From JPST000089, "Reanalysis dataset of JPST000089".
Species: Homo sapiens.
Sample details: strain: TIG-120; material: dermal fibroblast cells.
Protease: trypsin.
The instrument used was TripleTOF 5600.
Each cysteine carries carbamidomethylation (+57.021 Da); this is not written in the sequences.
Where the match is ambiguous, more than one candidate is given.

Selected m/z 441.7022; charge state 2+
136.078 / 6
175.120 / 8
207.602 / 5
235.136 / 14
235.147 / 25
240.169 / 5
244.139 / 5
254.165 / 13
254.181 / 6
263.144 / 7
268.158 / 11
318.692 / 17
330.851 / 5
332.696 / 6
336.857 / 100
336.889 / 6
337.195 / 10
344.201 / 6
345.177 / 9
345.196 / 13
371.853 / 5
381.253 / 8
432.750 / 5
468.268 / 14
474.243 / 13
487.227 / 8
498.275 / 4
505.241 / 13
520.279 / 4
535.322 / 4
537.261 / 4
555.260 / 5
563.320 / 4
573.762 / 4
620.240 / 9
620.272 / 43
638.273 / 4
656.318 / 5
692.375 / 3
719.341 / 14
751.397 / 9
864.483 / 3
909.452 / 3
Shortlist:
1. YVDQSDR (high)
Modified residues: none
Elemental formula: C36H55N11O15
Monoisotopic mass: 881.3879 Da
Mass error: +2.2 ppm
Explained intensity: 27%
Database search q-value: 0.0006
Protein's organism: Homo sapiens
Order not fixed by the main ion series: Q4-D6
Peak assignments: [(175.12, "y(1)"), (505.24, "y(4)"), (620.27, "y(5)"), (719.34, "y(6)"), (263.14, "b(2)"), (487.23, "y(4)-H2O"), (235.15, "a(2)"), (136.08, "imm(Y)")]